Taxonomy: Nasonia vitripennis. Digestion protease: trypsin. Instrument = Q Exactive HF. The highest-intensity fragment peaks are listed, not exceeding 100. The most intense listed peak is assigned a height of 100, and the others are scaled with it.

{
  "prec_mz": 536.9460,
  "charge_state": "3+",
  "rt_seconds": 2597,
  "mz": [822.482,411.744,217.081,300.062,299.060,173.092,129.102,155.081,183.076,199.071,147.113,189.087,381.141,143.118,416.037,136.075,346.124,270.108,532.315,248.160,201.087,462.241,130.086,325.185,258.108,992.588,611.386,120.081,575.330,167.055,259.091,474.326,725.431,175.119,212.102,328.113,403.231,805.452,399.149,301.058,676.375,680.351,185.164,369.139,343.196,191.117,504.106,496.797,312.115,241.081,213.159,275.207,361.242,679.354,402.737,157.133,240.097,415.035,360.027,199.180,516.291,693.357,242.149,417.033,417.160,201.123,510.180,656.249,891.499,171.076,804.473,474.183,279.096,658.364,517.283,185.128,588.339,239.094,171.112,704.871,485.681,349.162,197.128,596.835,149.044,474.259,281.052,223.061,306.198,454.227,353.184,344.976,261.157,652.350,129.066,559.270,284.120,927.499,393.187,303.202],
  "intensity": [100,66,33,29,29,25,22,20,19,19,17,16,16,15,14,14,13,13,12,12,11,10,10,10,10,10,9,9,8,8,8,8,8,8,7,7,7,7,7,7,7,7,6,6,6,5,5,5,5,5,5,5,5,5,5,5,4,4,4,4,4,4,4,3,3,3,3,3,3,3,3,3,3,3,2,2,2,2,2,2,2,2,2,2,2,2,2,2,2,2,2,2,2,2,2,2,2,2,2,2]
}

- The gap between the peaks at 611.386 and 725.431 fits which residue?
  The interval measures 114.045 and matches asparagine (N), residue mass 114.043.

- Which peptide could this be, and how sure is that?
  {"EASEEAGIPNHLLTK": "near certain"}

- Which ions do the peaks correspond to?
  147.113 [y1], 248.160 [y2], 361.242 [y3], 474.326 [y4], 611.386 [y5], 306.198 [y5++], 725.431 [y6], 822.482 [y7], 411.744 [y7++], 992.588 [y9], 496.797 [y9++], 532.315 [y10++], 596.835 [y11++], 704.871 [y13++], 201.087 [b2], 417.160 [b4], 129.102 [y1-H2O], 130.086 [y1-NH3], 804.473 [y7-H2O], 805.452 [y7-NH3], 402.737 [y7-H2O++], 403.231 [y7-NH3++], 652.350 [y12-H2O++], 183.076 [b2-H2O], 270.108 [b3-H2O], 399.149 [b4-H2O], 656.249 [b7-H2O], 173.092 [a2], 129.066 [internal AG], 143.118 [internal GI-CO], 171.112 [internal GI], 189.087 [internal SE-CO], 199.071 [internal SE-H2O], 212.102 [internal PN], 217.081 [internal SE], 240.097 [internal EAG-H2O], 241.081 [internal EE-H2O], 242.149 [internal AGI], 258.108 [internal EAG], 259.091 [internal EE], 325.185 [internal IPN], 328.113 [internal SEE-H2O], 346.124 [internal SEE], 349.162 [internal PNH], 575.330 [internal PNHLL], 676.375 [internal PNHLLT]

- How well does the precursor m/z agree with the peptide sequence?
  The theoretical m/z is 536.9458, which gives an error of +0.4 ppm.

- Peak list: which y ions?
  y1, y2, y3, y4, y5, y6, y7, y9, y10, y11 and y13.

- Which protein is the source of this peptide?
  Nudix hydrolase domain-containing protein (A0A7M7PVC3), residues 188 to 202 (not unique: other genes encoding it, 1).